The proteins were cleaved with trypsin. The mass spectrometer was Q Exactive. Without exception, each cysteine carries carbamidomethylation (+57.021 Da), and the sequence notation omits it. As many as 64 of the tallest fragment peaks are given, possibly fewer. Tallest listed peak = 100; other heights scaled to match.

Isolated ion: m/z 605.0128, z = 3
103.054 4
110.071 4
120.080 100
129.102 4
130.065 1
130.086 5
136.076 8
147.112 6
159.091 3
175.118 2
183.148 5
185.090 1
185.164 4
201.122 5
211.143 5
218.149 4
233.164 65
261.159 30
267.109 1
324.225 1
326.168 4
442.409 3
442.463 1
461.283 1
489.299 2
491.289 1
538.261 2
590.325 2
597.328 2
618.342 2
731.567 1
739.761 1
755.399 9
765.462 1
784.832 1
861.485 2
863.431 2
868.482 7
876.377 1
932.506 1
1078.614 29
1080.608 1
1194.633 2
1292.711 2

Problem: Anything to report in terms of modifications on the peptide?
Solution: Negative.

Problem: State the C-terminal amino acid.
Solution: Residue: lysine (K).

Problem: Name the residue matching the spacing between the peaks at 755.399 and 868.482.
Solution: The gap amounts to 113.083; the matching residue is leucine or isoleucine (L/I) at residue mass 113.084.

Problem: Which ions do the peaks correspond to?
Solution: [(147.112, "y1 +K"), (218.149, "y2 +A"), (489.299, "y5 +TGI"), (618.342, "y6 +E"), (755.399, "y7 +H"), (868.482, "y8 +L"), (491.289, "y9++ +L"), (1078.614, "y10 +P"), (597.328, "y11++ +D"), (1292.711, "y12 +V"), (261.159, "b2 +FL"), (129.102, "y1-H2O"), (130.086, "y1-NH3"), (201.122, "y2-NH3"), (233.164, "a2"), (183.148, "internal-PL-CO"), (211.143, "internal-PL"), (267.109, "internal-HE"), (324.225, "internal-PLL"), (326.168, "internal-DPL"), (461.283, "internal-PLLH"), (590.325, "internal-PLLHE"), (110.071, "imm. H"), (120.080, "imm. F")]

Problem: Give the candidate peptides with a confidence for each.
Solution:
  FLFIVDPLLHETGIAK, 99%

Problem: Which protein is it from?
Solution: Alcohol dehydrogenase iron-type/glycerol dehydrogenase GldA domain-containing protein (HMPREF9195_00944, A0AA87NMD1, Treponema medium), residues 33 to 48.

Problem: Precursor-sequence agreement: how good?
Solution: The mass error is -1.1 ppm, as the calculated m/z is 605.0135.